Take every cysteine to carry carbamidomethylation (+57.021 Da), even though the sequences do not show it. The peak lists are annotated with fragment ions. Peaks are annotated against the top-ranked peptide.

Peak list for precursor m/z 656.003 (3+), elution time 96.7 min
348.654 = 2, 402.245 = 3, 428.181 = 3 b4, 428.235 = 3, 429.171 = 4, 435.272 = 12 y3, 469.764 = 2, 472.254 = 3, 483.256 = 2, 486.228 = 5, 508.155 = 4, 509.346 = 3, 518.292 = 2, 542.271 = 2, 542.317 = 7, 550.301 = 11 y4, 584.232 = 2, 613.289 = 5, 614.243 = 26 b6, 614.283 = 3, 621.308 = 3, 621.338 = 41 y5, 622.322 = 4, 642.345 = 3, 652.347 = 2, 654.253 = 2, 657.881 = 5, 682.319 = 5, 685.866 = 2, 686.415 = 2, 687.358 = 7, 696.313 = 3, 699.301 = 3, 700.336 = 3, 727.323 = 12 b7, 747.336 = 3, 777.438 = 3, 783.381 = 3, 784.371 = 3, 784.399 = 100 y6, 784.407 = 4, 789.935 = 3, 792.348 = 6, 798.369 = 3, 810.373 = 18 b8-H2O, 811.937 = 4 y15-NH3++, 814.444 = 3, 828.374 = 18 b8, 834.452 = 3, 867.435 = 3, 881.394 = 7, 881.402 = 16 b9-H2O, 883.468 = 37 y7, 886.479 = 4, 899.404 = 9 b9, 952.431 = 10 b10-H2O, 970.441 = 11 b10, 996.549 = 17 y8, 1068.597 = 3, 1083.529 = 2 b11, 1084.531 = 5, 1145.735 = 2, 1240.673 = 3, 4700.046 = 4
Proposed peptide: NPDTDAITAAIVYADFLR (confidence 0.70); alternatively NPDTDAITAALVYADFLR (confidence 0.30)
Leucine and isoleucine cannot be told apart here.

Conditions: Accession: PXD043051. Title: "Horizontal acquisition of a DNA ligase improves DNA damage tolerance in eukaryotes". Taxonomy: Adineta vaga. Sample conditions: material: whole animal soluble protein extract. Enzyme used for proteolysis: trypsin. MS instrument: timsTOF Pro.